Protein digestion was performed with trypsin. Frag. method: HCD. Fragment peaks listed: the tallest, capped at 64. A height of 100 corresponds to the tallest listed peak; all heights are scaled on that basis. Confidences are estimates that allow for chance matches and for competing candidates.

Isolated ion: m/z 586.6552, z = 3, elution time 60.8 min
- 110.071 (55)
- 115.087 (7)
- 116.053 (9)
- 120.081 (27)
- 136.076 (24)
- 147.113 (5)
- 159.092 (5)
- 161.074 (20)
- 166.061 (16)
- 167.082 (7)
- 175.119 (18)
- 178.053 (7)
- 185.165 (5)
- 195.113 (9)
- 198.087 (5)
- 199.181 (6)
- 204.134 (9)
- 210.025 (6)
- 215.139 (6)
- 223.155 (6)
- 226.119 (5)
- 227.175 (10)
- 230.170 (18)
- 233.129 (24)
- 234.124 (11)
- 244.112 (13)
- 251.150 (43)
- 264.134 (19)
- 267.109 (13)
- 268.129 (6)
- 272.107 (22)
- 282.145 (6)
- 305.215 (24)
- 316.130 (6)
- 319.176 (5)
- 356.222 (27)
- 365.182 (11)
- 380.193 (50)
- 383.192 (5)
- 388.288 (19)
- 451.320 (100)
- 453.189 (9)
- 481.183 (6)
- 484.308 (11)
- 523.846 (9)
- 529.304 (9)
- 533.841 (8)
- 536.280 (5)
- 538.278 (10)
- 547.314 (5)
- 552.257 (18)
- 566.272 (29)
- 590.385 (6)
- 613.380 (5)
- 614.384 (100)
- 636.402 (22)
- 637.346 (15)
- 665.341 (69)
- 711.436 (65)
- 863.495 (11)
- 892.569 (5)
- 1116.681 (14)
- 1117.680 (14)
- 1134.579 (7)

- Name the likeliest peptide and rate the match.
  {"IHEWVPPSTPYK[TMTpro]": 0.99}

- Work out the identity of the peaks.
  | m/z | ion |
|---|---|
| 451.320 | y1 |
| 614.384 | y2 |
| 711.436 | y3 |
| 356.222 | y3 2+ |
| 547.314 | y7 2+ |
| 251.150 | b2 |
| 380.193 | b3 |
| 566.272 | b4 |
| 665.341 | b5 |
| 223.155 | a2 |
| 538.278 | a4 |
| 637.346 | a5 |
| 195.113 | int(PP) |
| 264.134 | int(PPS-H2O) |
| 267.109 | int(HE) |
| 282.145 | int(PPS) |
| 316.130 | int(EW) |
| 383.192 | int(PPST) |
| 453.189 | int(HEW) |
| 552.257 | int(HEWV) |
| 110.071 | imm H |
| 136.076 | imm Y |
| 159.092 | imm W |
| 305.215 | cleaved tag |

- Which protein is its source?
  NADH dehydrogenase [ubiquinone] 1 alpha subcomplex subunit 12 (Ndufa12, Q7TMF3, Mus musculus), residues 134 to 145.

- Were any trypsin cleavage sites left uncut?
  Zero missed sites.

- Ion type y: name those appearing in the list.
  y1, y2, y3 and y7.

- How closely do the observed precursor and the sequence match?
  The mass error is -2.0 ppm, as the calculated m/z is 586.6564.